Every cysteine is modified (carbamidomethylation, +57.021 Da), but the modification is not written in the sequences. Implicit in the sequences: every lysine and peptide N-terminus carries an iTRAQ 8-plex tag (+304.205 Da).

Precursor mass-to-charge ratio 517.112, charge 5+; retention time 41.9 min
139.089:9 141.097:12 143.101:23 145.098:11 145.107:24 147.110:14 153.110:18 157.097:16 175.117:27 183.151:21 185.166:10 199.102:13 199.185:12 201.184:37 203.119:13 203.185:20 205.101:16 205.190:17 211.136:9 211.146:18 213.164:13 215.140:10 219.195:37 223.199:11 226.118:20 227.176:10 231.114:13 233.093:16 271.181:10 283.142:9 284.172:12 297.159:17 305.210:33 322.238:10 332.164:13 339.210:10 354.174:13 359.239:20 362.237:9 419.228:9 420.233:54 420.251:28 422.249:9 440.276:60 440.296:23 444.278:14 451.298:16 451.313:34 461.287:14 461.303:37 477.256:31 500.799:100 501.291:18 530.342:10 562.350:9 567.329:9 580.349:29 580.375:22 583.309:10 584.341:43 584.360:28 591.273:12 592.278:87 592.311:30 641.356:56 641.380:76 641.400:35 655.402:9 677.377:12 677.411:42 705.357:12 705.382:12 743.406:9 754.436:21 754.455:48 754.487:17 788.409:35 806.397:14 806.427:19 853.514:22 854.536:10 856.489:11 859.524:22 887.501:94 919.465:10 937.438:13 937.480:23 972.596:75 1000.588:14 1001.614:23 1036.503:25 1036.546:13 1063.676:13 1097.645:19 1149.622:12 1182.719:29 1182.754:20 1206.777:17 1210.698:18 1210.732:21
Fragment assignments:
  339.210 y3++
  362.237 b1
  451.313 y1
  477.256 b2
  562.350 y2-H2O
  580.375 y2
  592.278 b3
  677.411 y3
  705.382 b4
  788.409 b5-H2O
  806.427 b5
  919.465 b6-H2O
  937.480 b6
  1001.614 b13++
  1036.546 b7
  1149.622 b8
  1206.777 y5
Putative IDs:
* GDDITMVLILPKPEK - confident
Modifications: only the fixed ones; Chemical formula: C96[13C]21H201N26[15N]3O32S; Theoretical neutral mass: 2580.5329 Da; Matched intensity: 18%; Protein: Serpin family C member 1 (SERPINC1, A0ABI7WBG2); Protein positions: 353-367; Species: Felis catus; Stretches of unproven order: P11-K12

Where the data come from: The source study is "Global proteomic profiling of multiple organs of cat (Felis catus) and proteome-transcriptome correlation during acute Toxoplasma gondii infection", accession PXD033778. Derived from Felis catus. Experimental condition: time: 7 days post-infection. The protease here was trypsin. The peptides were measured on TripleTOF 5600.